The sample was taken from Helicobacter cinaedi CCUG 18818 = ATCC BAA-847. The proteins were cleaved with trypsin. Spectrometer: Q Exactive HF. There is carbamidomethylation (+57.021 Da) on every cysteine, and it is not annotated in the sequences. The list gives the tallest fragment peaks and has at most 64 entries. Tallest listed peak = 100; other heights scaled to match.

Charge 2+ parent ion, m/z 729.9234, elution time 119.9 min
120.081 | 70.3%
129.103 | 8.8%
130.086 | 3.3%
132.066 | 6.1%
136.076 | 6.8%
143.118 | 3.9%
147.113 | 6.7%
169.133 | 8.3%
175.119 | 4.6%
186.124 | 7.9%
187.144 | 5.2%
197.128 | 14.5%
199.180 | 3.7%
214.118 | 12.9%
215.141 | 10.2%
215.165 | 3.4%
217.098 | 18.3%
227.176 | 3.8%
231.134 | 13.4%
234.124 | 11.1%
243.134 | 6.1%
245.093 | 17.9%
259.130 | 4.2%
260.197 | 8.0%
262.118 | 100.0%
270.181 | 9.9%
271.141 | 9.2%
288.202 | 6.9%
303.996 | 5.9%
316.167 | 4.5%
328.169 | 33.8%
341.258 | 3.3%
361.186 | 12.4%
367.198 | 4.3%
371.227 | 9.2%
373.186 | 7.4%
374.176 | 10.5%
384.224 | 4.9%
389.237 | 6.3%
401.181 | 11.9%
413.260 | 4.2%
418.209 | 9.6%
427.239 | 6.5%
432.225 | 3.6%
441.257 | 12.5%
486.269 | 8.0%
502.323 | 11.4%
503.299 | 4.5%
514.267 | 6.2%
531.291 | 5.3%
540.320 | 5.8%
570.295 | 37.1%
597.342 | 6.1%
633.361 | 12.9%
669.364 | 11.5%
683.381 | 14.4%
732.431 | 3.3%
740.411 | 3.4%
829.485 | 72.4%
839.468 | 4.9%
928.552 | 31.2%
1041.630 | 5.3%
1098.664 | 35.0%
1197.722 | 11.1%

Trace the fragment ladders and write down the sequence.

A neutral mass of 1457.832 Da follows from the precursor at m/z 729.9234 with charge 2+.

y series, read from the C-terminus, beginning at water plus a proton (19.018):
y1 147.113: +128.095 = K
y2 260.197: +113.084 = L/I
y3 389.237: +129.040 = E
y4 502.323: +113.086 = L/I
y5 633.361: +131.038 = M
y6 732.431: +99.070 = V
y7 829.485: +97.054 = P
y8 928.552: +99.067 = V
y9 1041.630: +113.078 = L/I
y10 1098.664: +57.034 = G
y11 1197.722: +99.058 = V
Taking the last y ion from MH+ leaves 261.12 = a mass that would fit F + N

b series, reading in from the N-terminus, initial value a proton (1.007):
b2 262.118: +261.111 = a mass that would fit F + N
b3 361.186: +99.068 = V
b4 418.209: +57.023 = G
b5 531.291: +113.082 = L/I

Putting the steps together: [261.111]VGLVPVMLELK. This is not a full sequence. Any L could be I.

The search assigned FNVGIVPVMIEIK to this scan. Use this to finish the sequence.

The gap of 261.111 is FN, calculated 261.111.
Its calculated mass is 1457.832 Da, and the precursor gives 1457.832.

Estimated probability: 99%
Peak identities: 120.081 = Imm-F, 129.103 = y1-H2O, 130.086 = y1-NH3, 147.113 = y1, 169.133 = internal VP-CO, 186.124 = internal NV-CO, 197.128 = internal VP, 214.118 = internal NV, 234.124 = a2, 243.134 = internal IE, 245.093 = b2-NH3, 260.197 = y2, 262.118 = b2, 270.181 = internal VGI, 271.141 = internal NVG, 328.169 = internal PVM, 361.186 = b3, 371.227 = y3-H2O, 374.176 = internal MIE, 384.224 = internal NVGI, 389.237 = y3, 401.181 = b4-NH3, 418.209 = b4, 427.239 = internal VPVM, 502.323 = y4, 503.299 = a5, 514.267 = b5-NH3, 531.291 = b5, 570.295 = internal PVMIE, 633.361 = y5, 683.381 = internal PVMIEI, 732.431 = y6, 829.485 = y7, 928.552 = y8, 1041.630 = y9, 1098.664 = y10, 1197.722 = y11